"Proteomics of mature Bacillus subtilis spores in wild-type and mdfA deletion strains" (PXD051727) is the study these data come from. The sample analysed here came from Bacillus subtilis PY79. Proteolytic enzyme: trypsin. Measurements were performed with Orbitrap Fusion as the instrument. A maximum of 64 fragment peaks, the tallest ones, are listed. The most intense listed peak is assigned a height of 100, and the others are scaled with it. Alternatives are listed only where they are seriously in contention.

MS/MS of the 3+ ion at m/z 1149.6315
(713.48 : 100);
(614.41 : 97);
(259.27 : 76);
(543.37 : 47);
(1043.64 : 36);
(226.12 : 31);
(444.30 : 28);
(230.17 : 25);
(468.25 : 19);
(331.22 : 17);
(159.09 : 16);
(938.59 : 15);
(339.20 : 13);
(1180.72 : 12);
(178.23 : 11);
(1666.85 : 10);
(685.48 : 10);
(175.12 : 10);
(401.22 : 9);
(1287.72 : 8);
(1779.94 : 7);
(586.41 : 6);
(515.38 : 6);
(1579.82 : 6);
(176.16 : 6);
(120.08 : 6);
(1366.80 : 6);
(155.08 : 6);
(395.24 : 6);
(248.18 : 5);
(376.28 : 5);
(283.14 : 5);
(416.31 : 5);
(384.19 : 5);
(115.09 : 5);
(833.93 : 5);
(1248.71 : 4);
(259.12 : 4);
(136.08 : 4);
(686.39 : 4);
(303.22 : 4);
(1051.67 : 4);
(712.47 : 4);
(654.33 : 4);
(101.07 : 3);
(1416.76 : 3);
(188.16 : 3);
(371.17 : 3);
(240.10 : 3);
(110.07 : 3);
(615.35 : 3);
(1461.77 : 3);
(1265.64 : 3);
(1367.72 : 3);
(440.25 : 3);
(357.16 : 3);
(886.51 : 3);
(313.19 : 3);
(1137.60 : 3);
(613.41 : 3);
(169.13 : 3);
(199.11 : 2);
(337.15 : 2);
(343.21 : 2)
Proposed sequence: [TMT6plex]-TLVAVPQLEWSTIISYEEDK[TMT6plex]ATLPER
Posterior probability: 0.99
PTMs: a TMT 6/10/11-plex tag on the N-terminus and a TMT 6/10/11-plex tag on K20; Matched intensity: 76%; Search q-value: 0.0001; From protein: Uncharacterized protein YueH (yueH, O32093); Residues: 29-54; Protein's organism: Bacillus subtilis; Neutral mass: 3445.873 Da; Order not shown by the fragments: P6-Q7, S11-I13, E18-D19, T22-L23, P24-E25
Peak assignments: 101.07 is Q immonium, 136.08 is Y immonium, 159.09 is W immonium, 175.12 is y1, 226.12 is int. PQ, 230.17 is whole tag, 303.22 is a1, 331.22 is b1, 339.20 is int. PQL, 384.19 is y3-NH3, 401.22 is y3, 416.31 is a2, 444.30 is b2, 468.25 is int. PQLE, 515.38 is a3, 543.37 is b3, 586.41 is a4, 614.41 is b4, 615.35 is y5, 654.33 is int. PQLEW, 685.48 is a5, 686.39 is y6, 713.48 is b5, 833.93 is y12 2+, 938.59 is b7, 1043.64 is y7, 1051.67 is b8, 1180.72 is b9, 1287.72 is y9, 1366.80 is b10, 1367.72 is y21 2+, 1416.76 is y10, 1579.82 is y11, 1666.85 is y12, 1779.94 is y13